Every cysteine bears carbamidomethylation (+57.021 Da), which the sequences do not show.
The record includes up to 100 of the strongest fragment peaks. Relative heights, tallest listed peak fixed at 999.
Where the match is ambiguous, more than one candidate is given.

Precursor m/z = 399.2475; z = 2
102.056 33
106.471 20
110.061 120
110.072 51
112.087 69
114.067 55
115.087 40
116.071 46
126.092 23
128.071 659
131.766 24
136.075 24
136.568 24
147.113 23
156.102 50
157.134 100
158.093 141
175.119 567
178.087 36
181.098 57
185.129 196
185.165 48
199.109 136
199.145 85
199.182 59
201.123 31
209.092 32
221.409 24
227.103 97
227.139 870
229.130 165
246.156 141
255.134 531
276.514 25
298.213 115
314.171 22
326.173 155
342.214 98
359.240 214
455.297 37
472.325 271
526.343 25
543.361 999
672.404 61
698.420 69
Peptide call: (+26.02)-VEALLAR
Certainty: probable, 90%
Mods: an acetaldehyde adduct on the N-terminus | Precursor error: -0.3 ppm | Share of listed intensity explained: 72% | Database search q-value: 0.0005 | Measured neutral mass: 796.480 Da | Residues whose order the peaks leave open: none
Ions assigned: 175.119 y1 +R | 246.156 y2 +A | 359.240 y3 +L | 472.325 y4 +L | 543.361 y5 +A | 672.404 y6 +E | 126.092 b1 +(+26.02)-V | 255.134 b2 +E | 326.173 b3 +A | 158.093 y1-NH3 | 229.130 y2-NH3 | 342.214 y3-NH3 | 455.297 y4-NH3 | 227.139 a2 | 157.134 AL-CO internal | 185.129 AL internal | 298.213 ALL internal | 314.171 EAL internal | 102.056 immonium E | 112.087 immonium R-NH3

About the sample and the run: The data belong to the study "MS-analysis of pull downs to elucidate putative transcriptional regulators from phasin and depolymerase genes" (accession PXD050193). organism=Cupriavidus necator H16. The protein sample was treated with trypsin for digestion. The peptides were measured on Q Exactive HF. The peak lists were processed by MaxQuant, which moves fragments of known charge to their 1+ m/z.